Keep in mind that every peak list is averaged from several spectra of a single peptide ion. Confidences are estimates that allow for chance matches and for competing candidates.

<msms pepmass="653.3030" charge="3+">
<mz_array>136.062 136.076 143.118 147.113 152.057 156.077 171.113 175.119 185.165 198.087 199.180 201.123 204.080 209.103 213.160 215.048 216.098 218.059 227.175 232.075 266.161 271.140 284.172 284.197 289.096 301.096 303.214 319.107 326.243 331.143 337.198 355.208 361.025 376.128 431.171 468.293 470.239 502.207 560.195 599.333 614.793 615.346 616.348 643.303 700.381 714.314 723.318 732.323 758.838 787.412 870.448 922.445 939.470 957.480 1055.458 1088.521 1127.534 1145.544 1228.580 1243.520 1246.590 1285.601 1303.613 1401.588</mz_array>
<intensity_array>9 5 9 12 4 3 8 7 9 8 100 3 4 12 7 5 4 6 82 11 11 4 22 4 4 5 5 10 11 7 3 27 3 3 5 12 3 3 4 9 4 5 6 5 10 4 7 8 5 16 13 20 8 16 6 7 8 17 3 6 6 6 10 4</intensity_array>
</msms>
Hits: {"ILVAC(+57.02)GTGMST(+79.97)STMIAHK": "medium, 65%", "ILVAC(+57.02)GTGMS(+79.97)TSTMIAHK": "very low, 25%", "ILVAC(+57.02)GTGMSTS(+79.97)TMIAHK": "very low, 5%"}
Peak annotations under the best match:
m/z 199.180: a2
m/z 227.175: b2
m/z 355.208: y3
m/z 284.172: y2
m/z 1145.544: y11-H3PO4
m/z 787.412: y7
m/z 957.480: y9-H3PO4
m/z 870.448: y8-H3PO4
m/z 468.293: y4
m/z 147.113: y1
m/z 209.103: int(AH)
m/z 232.075: int(AC(+57.02))
m/z 266.161: y2-H2O
m/z 326.243: b3
m/z 1303.613: y13-H3PO4
m/z 700.381: y6
m/z 319.107: int(C(+57.02)GT)
m/z 185.165: int(LV-CO)
m/z 599.333: y5
m/z 143.118: int(VA-CO)
m/z 732.323: y14-H3PO4++
m/z 171.113: int(VA)
m/z 198.087: int(GTG-H2O)
m/z 331.143: int(VAC(+57.02))
m/z 213.160: int(LV)
m/z 1088.521: y10-H3PO4
m/z 1243.520: y11
m/z 1055.458: y9
m/z 218.059: int(C(+57.02)G)
m/z 1246.590: y12-H3PO4
m/z 301.096: int(C(+57.02)GT-H2O)
m/z 204.080: int(AC(+57.02)-CO)
m/z 289.096: int(AC(+57.02)G)
m/z 216.098: int(GTG)
m/z 1401.588: y13
m/z 284.197: int(LVA)
m/z 376.128: int(C(+57.02)GTG)
m/z 337.198: y3-H2O

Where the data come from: The sample was prepared from Escherichia coli. Acquired with HCD fragmentation.